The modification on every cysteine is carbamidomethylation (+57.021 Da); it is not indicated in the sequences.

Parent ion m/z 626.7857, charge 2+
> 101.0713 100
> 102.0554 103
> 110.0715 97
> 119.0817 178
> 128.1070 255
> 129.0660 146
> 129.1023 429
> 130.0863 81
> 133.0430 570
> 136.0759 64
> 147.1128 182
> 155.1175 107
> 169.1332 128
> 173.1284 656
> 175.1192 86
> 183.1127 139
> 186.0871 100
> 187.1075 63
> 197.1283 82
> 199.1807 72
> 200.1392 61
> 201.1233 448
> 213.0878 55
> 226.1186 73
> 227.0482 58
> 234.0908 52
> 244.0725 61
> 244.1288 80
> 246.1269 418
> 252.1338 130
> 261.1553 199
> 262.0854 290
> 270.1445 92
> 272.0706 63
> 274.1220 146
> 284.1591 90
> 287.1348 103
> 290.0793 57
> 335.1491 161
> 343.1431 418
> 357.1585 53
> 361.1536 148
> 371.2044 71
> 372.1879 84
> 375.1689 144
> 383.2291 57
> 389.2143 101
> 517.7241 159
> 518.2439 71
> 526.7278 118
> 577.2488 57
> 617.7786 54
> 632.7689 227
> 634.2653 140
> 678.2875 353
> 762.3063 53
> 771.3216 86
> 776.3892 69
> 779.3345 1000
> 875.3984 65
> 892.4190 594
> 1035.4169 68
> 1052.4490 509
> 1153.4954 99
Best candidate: VTCLTCEQNK [0.99]
Theoretical neutral mass: 1251.5588 Da | Error: -1.5 ppm | Share of listed intensity explained: 74% | Specificity: one end was not made by the enzyme | Order not fixed by the main ion series: C6-E7
Peak identities:
> 101.0713 100 Imm-Q
> 102.0554 103 Imm-E
> 110.0715 97 n/a
> 119.0817 178 n/a
> 128.1070 255 n/a
> 129.0660 146 n/a
> 129.1023 429 y1-H2O
> 130.0863 81 y1-NH3
> 133.0430 570 Imm-C(cam)
> 136.0759 64 n/a
> 147.1128 182 y1
> 155.1175 107 n/a
> 169.1332 128 n/a
> 173.1284 656 a2
> 175.1192 86 n/a
> 183.1127 139 b2-H2O
> 186.0871 100 n/a
> 187.1075 63 n/a
> 197.1283 82 n/a
> 199.1807 72 n/a
> 200.1392 61 n/a
> 201.1233 448 b2
> 213.0878 55 n/a
> 226.1186 73 n/a
> 227.0482 58 n/a
> 234.0908 52 TC-CO internal
> 244.0725 61 TC-H2O internal
> 244.1288 80 y2-NH3
> 246.1269 418 CL-CO internal
> 252.1338 130 n/a
> 261.1553 199 y2
> 262.0854 290 TC internal
> 270.1445 92 n/a
> 272.0706 63 CE-H2O internal
> 274.1220 146 CL internal
> 284.1591 90 n/a
> 287.1348 103 n/a
> 290.0793 57 CE internal
> 335.1491 161 n/a
> 343.1431 418 b3-H2O
> 357.1585 53 TCL-H2O internal
> 361.1536 148 b3
> 371.2044 71 y3-H2O
> 372.1879 84 y3-NH3
> 375.1689 144 TCL internal
> 383.2291 57 n/a
> 389.2143 101 y3
> 517.7241 159 y8-H2O++
> 518.2439 71 n/a
> 526.7278 118 y8++
> 577.2488 57 y9++
> 617.7786 54 p-H2O++
> 632.7689 227 n/a
> 634.2653 140 n/a
> 678.2875 353 y5
> 762.3063 53 y6-NH3
> 771.3216 86 n/a
> 776.3892 69 n/a
> 779.3345 1000 y6
> 875.3984 65 y7-NH3
> 892.4190 594 y7
> 1035.4169 68 y8-NH3
> 1052.4490 509 y8
> 1153.4954 99 y9

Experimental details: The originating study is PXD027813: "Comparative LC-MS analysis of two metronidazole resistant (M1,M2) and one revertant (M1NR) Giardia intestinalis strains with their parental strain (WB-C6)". The material is from Giardia lamblia ATCC 50803. Sample details: material: trophozoite cells; medium: TYI-S-33; strain: WB-C6; genotype: parental, metronidazole sensitive. The digest was prepared with trypsin. The peptide ions were fragmented by HCD; the mass spectrometer was Q Exactive Plus.